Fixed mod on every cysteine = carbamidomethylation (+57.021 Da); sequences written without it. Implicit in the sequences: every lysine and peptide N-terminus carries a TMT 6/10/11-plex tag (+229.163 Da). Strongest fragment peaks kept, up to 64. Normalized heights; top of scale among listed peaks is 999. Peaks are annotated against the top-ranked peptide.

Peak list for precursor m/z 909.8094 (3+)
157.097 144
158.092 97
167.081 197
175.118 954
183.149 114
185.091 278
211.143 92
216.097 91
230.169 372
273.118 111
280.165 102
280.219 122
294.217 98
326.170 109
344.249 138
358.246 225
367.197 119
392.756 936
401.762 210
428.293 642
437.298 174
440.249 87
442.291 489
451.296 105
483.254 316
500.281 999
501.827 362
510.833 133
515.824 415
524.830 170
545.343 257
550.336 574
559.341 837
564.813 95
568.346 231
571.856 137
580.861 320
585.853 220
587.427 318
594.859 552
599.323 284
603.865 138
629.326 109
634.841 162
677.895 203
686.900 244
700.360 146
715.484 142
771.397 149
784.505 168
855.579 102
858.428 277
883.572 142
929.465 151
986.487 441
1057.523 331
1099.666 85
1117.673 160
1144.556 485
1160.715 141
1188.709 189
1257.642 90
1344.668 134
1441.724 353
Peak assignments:
ion	m/z
y1 +R	175.118
y4 +PLD	500.281
y5 +E	629.326
y6 +A	700.360
y7 +A	771.397
y8 +S	858.428
y9 +A	929.465
y10 +G	986.487
y11 +A	1057.523
y12 +S	1144.556
y13 +L	1257.642
y14 +S	1344.668
y15 +P	1441.724
b1 +K	587.427
b1++	294.217
b2 +Q	715.484
b2++	358.246
b5++ +S[+79.9663]VF	564.813
y1-NH3	158.092
y2-NH3	273.118
y4-NH3	483.254
b3-H3PO4	784.505
b3-H3PO4++	392.756
b4-H3PO4	883.572
b4-H3PO4++	442.291
b5-H3PO4++	515.824
b6-H3PO4	1117.673
b6-H3PO4++	559.341
b6-H2O++	599.323
b7-H3PO4	1188.709
b7-H3PO4++	594.859
b7-H2O++	634.841
b9-H3PO4++	686.900
internal-PS-CO	157.097
internal-PS-H2O	167.081
internal-PL-CO	183.149
internal-PS	185.091
internal-PL	211.143
internal-SAG	216.097
internal-PLD	326.170
intact tag	230.169
Interpretation: KQS[+79.9663]VFSAPSLSAGASAAEPLDR
Estimated confidence: very likely, 95%
Modified residues: phosphorylation on S3 | Calculated mass: 2726.4046 Da | Share of listed intensity explained: 72% | Bonds covered: 16 of 21 | Species: Homo sapiens

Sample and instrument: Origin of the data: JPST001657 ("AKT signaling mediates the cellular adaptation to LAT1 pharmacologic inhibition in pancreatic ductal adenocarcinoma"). The sample derives from Homo sapiens. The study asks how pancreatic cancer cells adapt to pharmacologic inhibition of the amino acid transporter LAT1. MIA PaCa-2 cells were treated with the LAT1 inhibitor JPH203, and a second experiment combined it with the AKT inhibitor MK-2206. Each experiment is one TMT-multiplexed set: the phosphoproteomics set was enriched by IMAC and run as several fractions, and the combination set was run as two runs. Proteins were subjected to digestion with trypsin. MS/MS acquired on Q Exactive.